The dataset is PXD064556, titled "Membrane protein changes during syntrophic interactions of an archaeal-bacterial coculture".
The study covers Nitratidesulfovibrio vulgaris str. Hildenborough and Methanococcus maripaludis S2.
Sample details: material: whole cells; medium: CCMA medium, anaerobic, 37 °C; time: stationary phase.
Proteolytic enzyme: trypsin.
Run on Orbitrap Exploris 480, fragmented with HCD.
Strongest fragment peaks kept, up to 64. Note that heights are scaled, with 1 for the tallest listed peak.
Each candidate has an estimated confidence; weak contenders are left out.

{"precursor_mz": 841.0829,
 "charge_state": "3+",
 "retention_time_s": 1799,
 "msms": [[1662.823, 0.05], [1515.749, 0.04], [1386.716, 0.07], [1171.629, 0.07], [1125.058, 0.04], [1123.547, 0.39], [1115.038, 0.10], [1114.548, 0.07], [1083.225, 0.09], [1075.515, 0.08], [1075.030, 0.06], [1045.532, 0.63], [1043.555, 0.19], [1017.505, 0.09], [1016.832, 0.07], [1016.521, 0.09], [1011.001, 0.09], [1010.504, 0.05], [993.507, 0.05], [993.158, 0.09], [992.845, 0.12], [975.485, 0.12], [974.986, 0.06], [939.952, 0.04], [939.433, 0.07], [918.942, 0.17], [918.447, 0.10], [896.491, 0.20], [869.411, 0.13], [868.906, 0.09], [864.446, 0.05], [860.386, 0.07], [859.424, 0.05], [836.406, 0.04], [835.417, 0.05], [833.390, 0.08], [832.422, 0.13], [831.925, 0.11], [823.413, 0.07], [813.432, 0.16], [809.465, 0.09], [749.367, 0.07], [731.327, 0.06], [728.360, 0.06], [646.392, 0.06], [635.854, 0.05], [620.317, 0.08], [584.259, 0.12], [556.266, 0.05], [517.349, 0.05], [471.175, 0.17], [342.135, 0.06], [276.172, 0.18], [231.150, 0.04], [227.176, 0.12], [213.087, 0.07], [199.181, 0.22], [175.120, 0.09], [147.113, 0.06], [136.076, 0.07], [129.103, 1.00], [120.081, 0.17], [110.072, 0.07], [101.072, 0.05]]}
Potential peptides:
  FKPDEEIFETNQFSYETLRK	99%
PTMs: none
Mass error: +3.8 ppm
Matched intensity: 54%
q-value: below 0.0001
From protein: DNA gyrase subunit B (gyrB, Q72G57)
Fragment matches: 101.072 Imm-Q, 120.081 Imm-F, 129.103 y1-H2O, 136.076 Imm-Y, 147.113 y1, 276.172 b2, 342.135 int PDE, 471.175 int PDEE, 517.349 y4, 584.259 int PDEEI, 646.392 y5, 731.327 b12-NH3²⁺, 749.367 y12-H2O²⁺, 809.465 y6, 823.413 y13-NH3²⁺, 831.925 y13²⁺, 832.422 y13²⁺ M+1, 835.417 precursor-NH3³⁺, 859.424 b7, 896.491 y7, 1017.505 y16²⁺, 1043.555 y8, 1075.030 y17²⁺, 1114.548 y18-H2O²⁺, 1115.038 y18-NH3²⁺, 1123.547 y18²⁺, 1171.629 y9, 1386.716 y11, 1515.749 y12, 1662.823 y13